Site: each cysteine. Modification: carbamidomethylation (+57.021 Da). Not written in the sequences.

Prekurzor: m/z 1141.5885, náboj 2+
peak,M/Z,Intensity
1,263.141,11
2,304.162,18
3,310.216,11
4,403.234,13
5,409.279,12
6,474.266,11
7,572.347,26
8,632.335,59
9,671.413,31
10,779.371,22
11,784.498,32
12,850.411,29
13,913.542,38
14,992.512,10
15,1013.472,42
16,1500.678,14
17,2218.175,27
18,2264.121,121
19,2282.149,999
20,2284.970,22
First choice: LPVVYVIENNQYAM(+15.99)GTAVER (90%)
Mods: oxidation on M14
Chemical formula: C101H160N26O32S
Calculated monoisotopic mass: 2281.1413 Da
Error: +9.3 ppm
Bonds covered: 13 of 19
Organism: Caulobacter vibrioides
Observed mass: 2281.162 Da
Residues the ladder does not order: L1-V3, N9-Q11, G15-T16, E19-R20
Fragment matches: 304.162 [y2]; 310.216 [b3]; 403.234 [y3]; 409.279 [b4]; 474.266 [y4]; 572.347 [b5]; 632.335 [y6]; 671.413 [b6]; 779.371 [y7]; 784.498 [b7]; 850.411 [y8]; 913.542 [b8]; 1013.472 [y9]; 2282.149 [precursor]

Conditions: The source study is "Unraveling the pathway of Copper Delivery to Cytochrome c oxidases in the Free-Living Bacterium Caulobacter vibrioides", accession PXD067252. The sample was taken from Caulobacter vibrioides NA1000. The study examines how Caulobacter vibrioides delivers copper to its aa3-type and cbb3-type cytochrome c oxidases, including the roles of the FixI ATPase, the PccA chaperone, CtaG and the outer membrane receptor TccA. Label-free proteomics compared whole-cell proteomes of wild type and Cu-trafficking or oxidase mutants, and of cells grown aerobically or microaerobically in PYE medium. Sample conditions: strain: NA1000; material: whole cells. The digestion used trypsin. Measured on timsTOF Pro.